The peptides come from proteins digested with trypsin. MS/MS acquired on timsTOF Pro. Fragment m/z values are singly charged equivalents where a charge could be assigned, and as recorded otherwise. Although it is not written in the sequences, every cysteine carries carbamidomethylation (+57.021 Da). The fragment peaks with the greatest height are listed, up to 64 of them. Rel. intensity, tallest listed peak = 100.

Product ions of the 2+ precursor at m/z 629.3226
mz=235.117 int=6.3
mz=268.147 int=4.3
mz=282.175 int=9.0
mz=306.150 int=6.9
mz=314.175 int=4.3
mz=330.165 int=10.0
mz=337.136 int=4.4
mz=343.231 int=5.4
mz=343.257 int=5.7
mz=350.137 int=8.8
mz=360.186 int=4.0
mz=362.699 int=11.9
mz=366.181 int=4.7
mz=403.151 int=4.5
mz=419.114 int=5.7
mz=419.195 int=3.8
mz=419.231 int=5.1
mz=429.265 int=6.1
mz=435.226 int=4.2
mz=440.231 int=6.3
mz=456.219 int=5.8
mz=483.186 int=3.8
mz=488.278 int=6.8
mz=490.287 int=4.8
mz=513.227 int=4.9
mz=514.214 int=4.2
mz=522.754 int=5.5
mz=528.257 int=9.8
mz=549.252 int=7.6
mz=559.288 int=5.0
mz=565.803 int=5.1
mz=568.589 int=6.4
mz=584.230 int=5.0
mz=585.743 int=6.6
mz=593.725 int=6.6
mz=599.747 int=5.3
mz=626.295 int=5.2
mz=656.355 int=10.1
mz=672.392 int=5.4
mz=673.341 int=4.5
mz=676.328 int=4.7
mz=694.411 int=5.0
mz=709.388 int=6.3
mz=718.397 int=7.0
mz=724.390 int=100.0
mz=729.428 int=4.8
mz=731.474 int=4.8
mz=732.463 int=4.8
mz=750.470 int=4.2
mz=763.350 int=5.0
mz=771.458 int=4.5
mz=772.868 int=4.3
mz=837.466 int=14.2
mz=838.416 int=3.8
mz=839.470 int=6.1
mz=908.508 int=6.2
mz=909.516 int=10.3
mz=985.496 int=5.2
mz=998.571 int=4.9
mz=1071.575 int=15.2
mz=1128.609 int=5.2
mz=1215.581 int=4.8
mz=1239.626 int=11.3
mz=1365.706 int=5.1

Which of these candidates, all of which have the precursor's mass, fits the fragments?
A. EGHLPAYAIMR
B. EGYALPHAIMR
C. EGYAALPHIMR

Candidate B: EGYALPHAIMR.

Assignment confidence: 0.99
Assigned peaks: 490.287 y4 | 314.175 y5^2 | 724.390 y6 | 362.699 y6^2 | 837.466 y7 | 908.508 y8 | 1071.575 y9 | 1128.609 y10 | 350.137 b3